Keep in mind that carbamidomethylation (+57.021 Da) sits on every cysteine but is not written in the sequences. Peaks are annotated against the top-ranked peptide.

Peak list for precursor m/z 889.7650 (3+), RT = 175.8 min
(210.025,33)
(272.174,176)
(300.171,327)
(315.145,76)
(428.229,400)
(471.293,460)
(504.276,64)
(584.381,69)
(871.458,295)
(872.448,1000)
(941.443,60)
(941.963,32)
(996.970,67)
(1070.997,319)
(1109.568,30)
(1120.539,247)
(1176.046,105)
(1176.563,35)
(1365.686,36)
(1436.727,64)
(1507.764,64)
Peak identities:
mz,ion
471.293,y(5)+
584.381,y(6)+
1365.686,y(13)+
1436.727,y(14)+
1507.764,y(15)+
941.443,y(18)++
1070.997,y(20)++
1120.539,y(21)++
300.171,b(2)+
428.229,b(3)+
1176.046,b(21)++
996.970,y(19)-NH3++
272.174,a(2)+
315.145,internal WQ
Rank 1: IWQVMQDCVAAGCQHEGILPGGLK (good, 90%)
Modified residues: only the fixed ones; Elemental formula: C115H183N33O34S3; Calculated monoisotopic mass: 2666.2767 Da; Mass error: -1.3 ppm; Bonds covered: 10 of 23; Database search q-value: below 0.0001; Protein's organism: Pseudomonas putida; Neutral mass: 2666.273 Da; Stretches of unproven order: I1-W2, M5-Q6, D7-V9, G12-I18, P20-G21, G22-K24

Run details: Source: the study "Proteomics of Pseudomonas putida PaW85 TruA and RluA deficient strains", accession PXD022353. Biological source: Pseudomonas putida KT2440. Sample details: strain: PaW85 (KT2440 isogenic); material: whole cells; genotype: wild type; medium: M9 glucose + casamino acids; time: mid-log phase. The protease used was trypsin. Instrument | LTQ Orbitrap XL.